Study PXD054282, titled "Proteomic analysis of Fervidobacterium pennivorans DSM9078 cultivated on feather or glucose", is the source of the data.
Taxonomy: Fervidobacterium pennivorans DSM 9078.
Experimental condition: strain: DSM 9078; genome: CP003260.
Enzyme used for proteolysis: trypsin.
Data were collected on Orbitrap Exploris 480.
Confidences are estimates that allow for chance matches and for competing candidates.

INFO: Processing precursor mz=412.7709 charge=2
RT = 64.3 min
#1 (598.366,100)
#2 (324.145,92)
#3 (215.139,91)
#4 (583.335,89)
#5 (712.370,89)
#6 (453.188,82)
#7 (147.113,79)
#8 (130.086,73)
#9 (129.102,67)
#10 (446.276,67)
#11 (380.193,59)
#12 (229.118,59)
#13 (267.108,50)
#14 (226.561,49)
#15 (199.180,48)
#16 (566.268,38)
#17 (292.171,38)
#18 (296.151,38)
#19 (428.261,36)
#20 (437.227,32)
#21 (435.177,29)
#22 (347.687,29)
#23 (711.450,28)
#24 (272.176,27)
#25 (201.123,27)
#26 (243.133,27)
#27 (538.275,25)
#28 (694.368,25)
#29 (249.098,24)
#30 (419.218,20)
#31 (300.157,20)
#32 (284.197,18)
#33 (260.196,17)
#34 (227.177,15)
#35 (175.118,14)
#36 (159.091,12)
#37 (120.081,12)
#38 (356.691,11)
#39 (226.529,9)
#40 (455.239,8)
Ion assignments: y1 at 175.12, y4 at 428.26, y6 at 598.37, y7 at 711.45, b2 at 227.18, b3 at 284.20, a2 at 199.18
Assignment: ILGLPGVR (prob. 0.90) / ILGIPGVR (prob. 0.05)
Mass alone cannot separate the I and L versions.
Chemical formula: C38H69N11O9
Calculated mass: 823.5280 Da
Precursor error: -0.9 ppm
Matched intensity: 16%
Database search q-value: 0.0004
Stretches of unproven order: P5-V7